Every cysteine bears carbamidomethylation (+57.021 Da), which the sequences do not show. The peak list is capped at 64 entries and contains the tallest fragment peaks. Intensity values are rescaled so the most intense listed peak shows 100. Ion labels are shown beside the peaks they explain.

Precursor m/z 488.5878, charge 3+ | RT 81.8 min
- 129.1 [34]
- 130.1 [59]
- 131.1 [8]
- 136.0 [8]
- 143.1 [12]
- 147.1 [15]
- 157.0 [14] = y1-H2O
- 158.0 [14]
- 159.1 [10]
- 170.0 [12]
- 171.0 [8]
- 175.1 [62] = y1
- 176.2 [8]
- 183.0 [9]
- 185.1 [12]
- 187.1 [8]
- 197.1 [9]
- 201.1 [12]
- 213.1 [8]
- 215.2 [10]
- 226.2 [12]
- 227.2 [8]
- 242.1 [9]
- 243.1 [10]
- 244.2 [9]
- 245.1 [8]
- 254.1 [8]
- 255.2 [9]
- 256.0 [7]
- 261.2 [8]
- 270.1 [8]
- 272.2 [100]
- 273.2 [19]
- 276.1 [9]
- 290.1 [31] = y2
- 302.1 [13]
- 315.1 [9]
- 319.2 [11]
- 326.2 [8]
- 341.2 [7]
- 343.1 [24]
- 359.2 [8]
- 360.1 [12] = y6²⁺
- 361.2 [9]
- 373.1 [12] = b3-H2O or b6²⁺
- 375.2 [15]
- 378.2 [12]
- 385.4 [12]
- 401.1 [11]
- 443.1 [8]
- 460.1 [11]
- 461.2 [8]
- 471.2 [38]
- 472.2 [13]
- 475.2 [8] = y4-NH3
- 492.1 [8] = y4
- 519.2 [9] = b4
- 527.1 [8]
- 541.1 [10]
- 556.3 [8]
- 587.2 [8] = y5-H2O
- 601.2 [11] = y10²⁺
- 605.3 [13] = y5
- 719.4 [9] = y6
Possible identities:
- FDKQLLNLSDDR, firm
Share of listed intensity explained: 21% | Protein's organism: Escherichia coli | Neutral mass: 1462.742 Da

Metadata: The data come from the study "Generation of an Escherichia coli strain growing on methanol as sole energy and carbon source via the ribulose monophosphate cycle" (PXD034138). Derived from Escherichia coli. The study compares the proteome of an ancestral methanol-dependent Escherichia coli strain (BW25113 ΔfrmA ΔtpiA expressing mdh, hps and phi) grown on methanol plus pyruvate with that of an evolved synthetic methylotroph grown on methanol alone. Five biological replicate cultures per strain were harvested at mid-exponential phase and analysed by label-free proteomics. Recorded for this sample: material: cells. Protein cleavage by trypsin. Data acquired on Orbitrap Fusion Lumos. Fragment tolerance: 0.5 m/z.